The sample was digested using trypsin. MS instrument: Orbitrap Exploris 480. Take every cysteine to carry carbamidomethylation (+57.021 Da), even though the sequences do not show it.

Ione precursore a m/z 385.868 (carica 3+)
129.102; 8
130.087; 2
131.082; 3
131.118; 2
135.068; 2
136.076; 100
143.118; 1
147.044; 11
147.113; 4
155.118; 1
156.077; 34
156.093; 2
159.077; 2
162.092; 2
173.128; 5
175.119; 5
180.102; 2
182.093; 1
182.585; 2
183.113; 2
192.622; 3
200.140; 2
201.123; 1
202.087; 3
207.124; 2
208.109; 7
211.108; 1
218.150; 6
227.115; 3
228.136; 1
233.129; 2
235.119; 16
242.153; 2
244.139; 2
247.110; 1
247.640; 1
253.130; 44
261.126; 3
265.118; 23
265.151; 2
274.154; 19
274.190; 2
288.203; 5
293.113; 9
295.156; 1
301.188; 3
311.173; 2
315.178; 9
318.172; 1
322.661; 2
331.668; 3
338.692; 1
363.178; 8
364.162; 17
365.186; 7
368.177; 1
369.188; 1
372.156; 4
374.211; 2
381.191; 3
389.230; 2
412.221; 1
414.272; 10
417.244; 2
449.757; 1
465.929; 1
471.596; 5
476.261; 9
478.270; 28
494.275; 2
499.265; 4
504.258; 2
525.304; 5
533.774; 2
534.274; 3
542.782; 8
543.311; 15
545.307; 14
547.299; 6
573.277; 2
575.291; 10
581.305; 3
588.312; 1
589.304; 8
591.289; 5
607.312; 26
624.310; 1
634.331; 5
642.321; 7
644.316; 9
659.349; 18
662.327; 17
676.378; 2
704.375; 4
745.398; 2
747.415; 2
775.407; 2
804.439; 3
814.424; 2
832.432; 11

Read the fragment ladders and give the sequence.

Neutral mass 1154.582 Da (precursor m/z 385.868, 3+).

Reading from the C-terminal end, the y series starts at water plus a proton (19.018):
y1 156.077: +137.059 = H
y2 253.130: +97.053 = P
y3 381.191: +128.061 = Q
y4 494.275: +113.084 = L/I
y5 581.305: +87.030 = S
Beyond the last y ion, up to the whole peptide (MH+): 574.28 = unidentified residues

b ladder (N-terminus first), start = proton (1.007):
b2 159.077: +158.070 = a gap that may be A + S, or G + T (this step gives no order)
b3 315.178: +156.101 = R
b5 575.291: +260.113 = a gap that may be L/I + M(+15.99), or P + Y (this step gives no order)
b6 662.327: +87.036 = S
b7 775.407: +113.080 = L/I
Last b ion to whole peptide (MH+, less water): 362.17 = unidentified residues

Result: <gap 158.070>R<gap 260.113>SLQPH, incomplete where a mass is shown. Any L could be I.

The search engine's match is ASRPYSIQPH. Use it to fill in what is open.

158.070 Da is AS, whose residues add up to 158.069.
260.113 Da is PY, whose residues add up to 260.116.
The peptide's calculated mass is 1154.583 Da.

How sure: 0.99
Fragment annotation: 131.082 [a2], 136.076 [immonium Y], 156.077 [y1], 159.077 [b2], 173.128 [internal SI-28], 182.585 [y3-17(2+)], 183.113 [internal SI-18], 201.123 [internal SI], 233.129 [internal PY-28], 235.119 [y2-18], 244.139 [internal SR], 247.640 [y4(2+)], 253.130 [y2], 261.126 [internal PY], 315.178 [b3], 322.661 [b6-18(2+)], 331.668 [b6(2+)], 363.178 [y3-18], 364.162 [y3-17], 381.191 [y3], 476.261 [y4-18], 494.275 [y4], 499.265 [y8(2+)], 504.258 [internal SRPY], 533.774 [y9-18(2+)], 534.274 [y9-17(2+)], 542.782 [y9(2+)], 547.299 [a5], 575.291 [b5], 581.305 [y5], 634.331 [a6], 644.316 [b6-18], 662.327 [b6], 747.415 [a7], 775.407 [b7]